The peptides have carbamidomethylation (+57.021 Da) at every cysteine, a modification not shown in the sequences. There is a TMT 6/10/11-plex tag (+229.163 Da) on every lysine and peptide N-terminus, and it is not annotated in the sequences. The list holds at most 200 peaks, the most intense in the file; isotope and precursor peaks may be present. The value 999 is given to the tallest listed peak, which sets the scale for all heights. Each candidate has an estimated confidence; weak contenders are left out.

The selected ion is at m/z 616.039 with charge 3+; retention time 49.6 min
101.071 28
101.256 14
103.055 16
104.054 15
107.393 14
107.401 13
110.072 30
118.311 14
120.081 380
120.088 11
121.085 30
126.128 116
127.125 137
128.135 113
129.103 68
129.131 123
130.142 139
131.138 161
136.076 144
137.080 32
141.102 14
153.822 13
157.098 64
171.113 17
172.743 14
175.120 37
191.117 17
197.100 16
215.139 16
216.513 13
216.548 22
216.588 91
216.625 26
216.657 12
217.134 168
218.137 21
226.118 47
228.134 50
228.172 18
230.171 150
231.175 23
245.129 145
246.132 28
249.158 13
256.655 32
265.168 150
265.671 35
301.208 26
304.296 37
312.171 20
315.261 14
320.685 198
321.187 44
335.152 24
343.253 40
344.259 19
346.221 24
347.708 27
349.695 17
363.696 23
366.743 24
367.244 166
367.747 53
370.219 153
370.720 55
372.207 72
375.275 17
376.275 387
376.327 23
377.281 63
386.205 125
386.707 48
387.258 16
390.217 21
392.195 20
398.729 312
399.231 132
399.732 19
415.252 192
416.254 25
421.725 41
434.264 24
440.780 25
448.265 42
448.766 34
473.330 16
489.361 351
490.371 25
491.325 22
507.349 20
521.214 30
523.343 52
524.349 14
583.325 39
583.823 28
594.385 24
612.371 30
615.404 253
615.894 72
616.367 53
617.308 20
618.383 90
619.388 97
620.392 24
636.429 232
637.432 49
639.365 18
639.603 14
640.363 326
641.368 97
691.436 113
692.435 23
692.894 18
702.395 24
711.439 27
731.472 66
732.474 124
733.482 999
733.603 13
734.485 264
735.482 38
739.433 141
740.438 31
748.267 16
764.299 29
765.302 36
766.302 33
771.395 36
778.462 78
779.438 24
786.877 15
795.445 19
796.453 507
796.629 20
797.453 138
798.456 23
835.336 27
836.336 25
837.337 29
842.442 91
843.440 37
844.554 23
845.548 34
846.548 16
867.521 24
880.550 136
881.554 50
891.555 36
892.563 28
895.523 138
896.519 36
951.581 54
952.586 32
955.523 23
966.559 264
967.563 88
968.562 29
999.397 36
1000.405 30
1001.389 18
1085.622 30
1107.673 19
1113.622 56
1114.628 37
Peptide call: ANPQVGVAFPFIK
ID confidence: 99%
Modifications: only the fixed ones; Theoretical neutral mass: 1845.0918 Da; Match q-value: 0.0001; Observed mass: 1845.095 Da; Order not fixed by the main ion series: P3-Q4
Assignments: 376.275 y1+; 489.361 y2+; 636.429 y3+; 733.482 y4+; 367.244 y4++; 880.550 y5+; 440.780 y5++; 951.581 y6+; 1107.673 y8+; 301.208 b1+; 415.252 b2+; 640.363 b4+; 739.433 b5+; 796.453 b6+; 895.523 b7+; 966.559 b8+; 1113.622 b9+; 387.258 a2+; 612.371 a4+; 711.439 a5+; 867.521 a7+; 129.103 int. VG-CO; 157.098 int. VG; 171.113 int. VA; 217.134 int. FP-CO; 226.118 int. PQ; 228.134 int. QV; 245.129 int. FP; 392.195 int. FPF; 101.071 imm. Q; 120.081 imm. F; 230.171 whole tag; 126.128 reporter ion; 127.125 reporter ion; 128.135 reporter ion; 129.131 reporter ion; 130.142 reporter ion; 131.138 reporter ion; 121.085 imm. F isotope; 218.137 int. FP-CO isotope; 231.175 whole tag isotope; 246.132 int. FP isotope; 367.747 y4++ isotope; 377.281 y1+ isotope; 416.254 b2+ isotope; 637.432 y3+ isotope; 641.368 b4+ isotope; 734.485 y4+ isotope; 740.438 b5+ isotope; 797.453 b6+ isotope; 798.456 b6+ 2nd isotope; 881.554 y5+ isotope; 896.519 b7+ isotope; 952.586 y6+ isotope; 967.563 b8+ isotope; 968.562 b8+ 2nd isotope; 1114.628 b9+ isotope
Looks chimeric with: IFQILYANEGECR (3+, m/z 614.65): 175.120 y1+; 335.152 y2+; 521.214 y4+; 618.383 b3+; 731.472 b4+; 764.299 y6+; 835.336 y7+; 844.554 b5+

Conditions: The sample was taken from Rattus norvegicus. Recorded for this sample: material: adenohypophysis; multiplexed conditions: negative control and GnRH (gonadorelin) treated. Digestion protease: trypsin. Peptides were fragmented with HCD and the spectra were recorded on Q Exactive HF.